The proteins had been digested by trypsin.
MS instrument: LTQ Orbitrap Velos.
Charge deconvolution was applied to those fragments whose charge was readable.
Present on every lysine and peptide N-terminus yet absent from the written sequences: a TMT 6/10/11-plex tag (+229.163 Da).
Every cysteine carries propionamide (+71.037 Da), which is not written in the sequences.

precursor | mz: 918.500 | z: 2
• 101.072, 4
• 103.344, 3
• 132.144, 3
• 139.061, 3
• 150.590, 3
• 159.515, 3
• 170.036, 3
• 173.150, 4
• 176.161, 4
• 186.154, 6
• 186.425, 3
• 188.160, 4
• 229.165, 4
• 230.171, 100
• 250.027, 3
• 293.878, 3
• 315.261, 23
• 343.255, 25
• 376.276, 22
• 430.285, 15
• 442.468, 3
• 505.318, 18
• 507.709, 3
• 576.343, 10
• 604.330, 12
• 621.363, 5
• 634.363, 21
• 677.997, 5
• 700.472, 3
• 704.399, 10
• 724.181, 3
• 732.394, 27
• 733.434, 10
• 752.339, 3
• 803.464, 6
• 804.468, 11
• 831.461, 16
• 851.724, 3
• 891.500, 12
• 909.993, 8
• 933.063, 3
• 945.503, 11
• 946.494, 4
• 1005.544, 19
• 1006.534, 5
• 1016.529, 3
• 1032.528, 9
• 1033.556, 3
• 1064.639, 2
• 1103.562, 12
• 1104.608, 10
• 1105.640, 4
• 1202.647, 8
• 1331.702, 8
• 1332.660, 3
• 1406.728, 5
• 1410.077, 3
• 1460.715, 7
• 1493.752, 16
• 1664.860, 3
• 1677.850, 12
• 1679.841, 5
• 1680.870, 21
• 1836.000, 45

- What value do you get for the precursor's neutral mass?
  The m/z less the proton mass (1.00728), all multiplied by 2, is 1834.985 Da.

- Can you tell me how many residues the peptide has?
  It has 12 residues.

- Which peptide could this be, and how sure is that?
  - ISCQVNSAVEEK 0.99

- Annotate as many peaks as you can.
  101.072 (imm(Q)); 230.171 (whole tag); 315.261 (a1); 343.255 (b1); 376.276 (y1); 430.285 (b2); 505.318 (y2); 576.343 (a3); 604.330 (b3); 634.363 (y3); 704.399 (a4); 732.394 (b4); 733.434 (y4); 803.464 (a5); 804.468 (y5); 831.461 (b5); 891.500 (y6); 909.993 (parent-NH3++); 945.503 (b6); 1005.544 (y7); 1032.528 (b7); 1103.562 (b8); 1104.608 (y8); 1202.647 (b9); 1331.702 (b10); 1406.728 (y10); 1460.715 (b11); 1493.752 (y11); 1836.000 (parent)